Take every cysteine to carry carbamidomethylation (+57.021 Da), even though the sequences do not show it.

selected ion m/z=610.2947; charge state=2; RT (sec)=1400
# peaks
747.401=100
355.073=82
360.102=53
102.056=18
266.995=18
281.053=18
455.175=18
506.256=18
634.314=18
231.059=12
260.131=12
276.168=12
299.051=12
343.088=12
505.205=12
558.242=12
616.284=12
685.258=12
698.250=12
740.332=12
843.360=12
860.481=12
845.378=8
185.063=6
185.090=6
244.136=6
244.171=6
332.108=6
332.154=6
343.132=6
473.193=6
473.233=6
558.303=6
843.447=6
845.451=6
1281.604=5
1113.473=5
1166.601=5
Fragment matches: 276.168 -> y2; 506.256 -> y4; 634.314 -> y5; 747.401 -> y6; 860.481 -> y7; 231.059 -> b2; 360.102 -> b3; 473.193 -> b4; 843.447 -> y7-NH3; 455.175 -> b4-H2O; 332.108 -> a3; 102.056 -> imm(E)
Interpretation: DDELLQTETR 0.99
Calculated mass: 1218.5728 Da
Intensity explained: 47%
Backbone bonds with an ion: 6 of 9
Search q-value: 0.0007
Source protein: Uncharacterized protein At5g02240-like (LOC101510337, A0A1S2XP83)
Position in protein: 264-273
Organism: Cicer arietinum
Neutral mass: 1218.575 Da
Residues whose order the peaks leave open: T7-E8, T9-R10

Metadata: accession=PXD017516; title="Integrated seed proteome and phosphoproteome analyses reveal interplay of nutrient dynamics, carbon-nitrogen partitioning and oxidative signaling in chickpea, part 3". The origin of the sample is Cicer arietinum. Phosphoproteome study of chickpea seeds across three sequential developmental phases (nutrient synthesis, accumulation and utilization), spanning the photoheterotrophic developing seed to mature and germinating seeds. TiO2-enriched phosphopeptides from each phase were analysed in triplicate. Phenol extraction with methanolic ammonium acetate precipitation, TFE-based in-solution trypsin digestion, TiO2 phosphopeptide enrichment; LC-MS/MS on TripleTOF 6600. Peptides were produced with trypsin as the protease. For these measurements the instrument was TripleTOF 6600.